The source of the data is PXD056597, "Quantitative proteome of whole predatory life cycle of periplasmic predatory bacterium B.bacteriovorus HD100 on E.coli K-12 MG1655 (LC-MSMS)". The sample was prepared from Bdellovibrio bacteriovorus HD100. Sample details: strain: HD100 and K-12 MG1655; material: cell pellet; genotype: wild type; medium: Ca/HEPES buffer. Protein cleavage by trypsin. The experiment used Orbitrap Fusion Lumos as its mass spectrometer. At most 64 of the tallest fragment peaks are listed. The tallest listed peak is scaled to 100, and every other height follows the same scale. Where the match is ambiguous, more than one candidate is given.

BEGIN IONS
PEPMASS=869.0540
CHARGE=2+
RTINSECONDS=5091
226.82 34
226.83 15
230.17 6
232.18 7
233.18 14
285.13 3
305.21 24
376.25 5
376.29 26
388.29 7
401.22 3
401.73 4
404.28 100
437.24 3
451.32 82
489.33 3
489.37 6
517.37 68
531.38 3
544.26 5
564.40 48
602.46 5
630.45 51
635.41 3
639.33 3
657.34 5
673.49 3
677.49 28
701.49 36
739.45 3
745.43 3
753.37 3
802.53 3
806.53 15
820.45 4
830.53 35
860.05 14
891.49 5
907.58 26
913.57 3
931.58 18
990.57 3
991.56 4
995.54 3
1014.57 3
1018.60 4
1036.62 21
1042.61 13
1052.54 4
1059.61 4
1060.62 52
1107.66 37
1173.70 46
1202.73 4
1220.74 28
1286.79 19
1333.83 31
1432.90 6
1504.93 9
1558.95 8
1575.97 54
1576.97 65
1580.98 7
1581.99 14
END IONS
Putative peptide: (tmtpro)-VILAETEILK(tmtpro)
Estimated confidence: 99%
Matched intensity: 72%; Cleavages seen: 9 of 9; Protein match: Uncharacterized protein (Bd3345, Q6MI31); Protein positions: 275-284; Taxon: Bdellovibrio bacteriovorus; Neutral mass: 1736.093 Da
What each peak is: 305.21 [tag ion], 376.29 [a_1], 404.28 [b_1], 451.32 [y_1], 489.37 [a_2], 517.37 [b_2], 564.40 [y_2], 602.46 [a_3], 630.45 [b_3], 673.49 [a_4], 677.49 [y_3], 701.49 [b_4], 802.53 [a_5], 806.53 [y_4], 830.53 [b_5], 860.05 [p-H2O^2+], 907.58 [y_5], 913.57 [b_6-H2O], 931.58 [b_6], 1036.62 [y_6], 1042.61 [b_7-H2O], 1060.62 [b_7], 1107.66 [y_7], 1173.70 [b_8], 1202.73 [y_8-H2O], 1220.74 [y_8], 1286.79 [b_9], 1333.83 [y_9]